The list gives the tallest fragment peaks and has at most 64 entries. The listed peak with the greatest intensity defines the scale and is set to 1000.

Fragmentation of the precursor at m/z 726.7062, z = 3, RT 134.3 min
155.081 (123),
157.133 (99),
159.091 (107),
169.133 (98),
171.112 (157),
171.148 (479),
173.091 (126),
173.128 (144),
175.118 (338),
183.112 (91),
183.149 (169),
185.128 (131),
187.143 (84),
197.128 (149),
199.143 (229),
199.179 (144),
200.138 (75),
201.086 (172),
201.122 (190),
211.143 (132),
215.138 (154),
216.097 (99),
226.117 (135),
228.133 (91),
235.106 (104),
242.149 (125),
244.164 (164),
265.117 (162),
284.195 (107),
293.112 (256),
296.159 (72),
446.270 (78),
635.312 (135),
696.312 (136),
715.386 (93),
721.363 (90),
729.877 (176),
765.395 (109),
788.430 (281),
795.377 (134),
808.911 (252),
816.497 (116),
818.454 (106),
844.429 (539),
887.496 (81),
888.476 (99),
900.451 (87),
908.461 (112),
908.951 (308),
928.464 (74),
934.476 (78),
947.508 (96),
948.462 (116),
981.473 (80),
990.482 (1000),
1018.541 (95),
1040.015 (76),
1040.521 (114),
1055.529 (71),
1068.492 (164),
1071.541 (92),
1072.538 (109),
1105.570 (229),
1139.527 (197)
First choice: VVYEASAGERLDEALESALR
ID confidence: very strong
PTMs: none
Molecular formula: C93H152N26O34
Precursor error: +0.2 ppm
Backbone bonds with an ion: 10 of 19
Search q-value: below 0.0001
Source protein: Annexin (LOC115592787, A0A671XRZ8)
Species: Sparus aurata
Measured neutral mass: 2177.097 Da
Residues the ladder does not order: G8-D12, E13-E16, S17-L19
Ions assigned: a2 = 171.148; y1 = 175.118; b2 = 199.143; internal SAG = 216.097; y4 = 446.270; y13-NH3++ = 721.363; y13++ = 729.877; y14++ = 765.395; y15++ = 808.911; y16++ = 844.429; y8 = 888.476; y17++ = 908.951; y18-H2O++ = 981.473; y18++ = 990.482; y19++ = 1040.015; y19++ 13C = 1040.521

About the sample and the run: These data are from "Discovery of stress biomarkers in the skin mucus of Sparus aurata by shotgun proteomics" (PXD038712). The sample was sourced from Sparus aurata. Conditions of this sample: material: skin mucus; treatment: hypoxia. The protease used was trypsin. Data were collected on Q Exactive.